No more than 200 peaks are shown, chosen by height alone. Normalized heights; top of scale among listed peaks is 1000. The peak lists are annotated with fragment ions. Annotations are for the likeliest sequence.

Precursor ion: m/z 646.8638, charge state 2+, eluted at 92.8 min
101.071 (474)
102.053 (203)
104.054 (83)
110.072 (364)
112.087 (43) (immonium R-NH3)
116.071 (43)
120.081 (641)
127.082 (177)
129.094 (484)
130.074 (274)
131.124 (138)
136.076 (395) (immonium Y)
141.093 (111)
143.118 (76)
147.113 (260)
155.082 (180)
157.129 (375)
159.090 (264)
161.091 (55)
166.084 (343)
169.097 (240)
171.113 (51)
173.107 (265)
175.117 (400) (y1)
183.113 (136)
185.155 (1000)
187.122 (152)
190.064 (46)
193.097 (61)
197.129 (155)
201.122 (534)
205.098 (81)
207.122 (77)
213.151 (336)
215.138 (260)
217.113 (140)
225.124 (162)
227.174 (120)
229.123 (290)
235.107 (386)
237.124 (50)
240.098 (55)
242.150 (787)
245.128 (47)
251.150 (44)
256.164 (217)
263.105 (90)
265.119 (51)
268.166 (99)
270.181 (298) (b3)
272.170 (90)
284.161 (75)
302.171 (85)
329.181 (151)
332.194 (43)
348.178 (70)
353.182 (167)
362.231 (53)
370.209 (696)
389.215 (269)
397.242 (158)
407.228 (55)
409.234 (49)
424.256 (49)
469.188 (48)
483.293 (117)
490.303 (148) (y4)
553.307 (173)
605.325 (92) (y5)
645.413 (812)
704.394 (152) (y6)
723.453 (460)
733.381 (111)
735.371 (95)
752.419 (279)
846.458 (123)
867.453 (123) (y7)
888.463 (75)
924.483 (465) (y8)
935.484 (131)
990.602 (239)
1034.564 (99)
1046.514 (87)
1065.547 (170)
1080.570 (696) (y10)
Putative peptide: VIGVGYVDTTLR (99%)
Mods: none; Chemical formula: C58H97N15O18; Calculated mass: 1291.7136 Da; Share of listed intensity explained: 15%; Bond coverage: 8 of 11; Observed mass: 1291.713 Da; Order not fixed by the main ion series: V1-I2, T9-L11

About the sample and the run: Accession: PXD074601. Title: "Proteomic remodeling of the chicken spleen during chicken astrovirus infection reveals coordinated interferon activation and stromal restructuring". The sample derives from Gallus gallus. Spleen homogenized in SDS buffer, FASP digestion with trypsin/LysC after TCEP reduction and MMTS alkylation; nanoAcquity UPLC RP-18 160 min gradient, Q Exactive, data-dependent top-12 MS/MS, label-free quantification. Conditions of this sample: strain: specific-pathogen-free White Leghorn; material: spleen; time: 4 days post-infection. The digestion used trypsin. The instrument in this experiment was Q Exactive.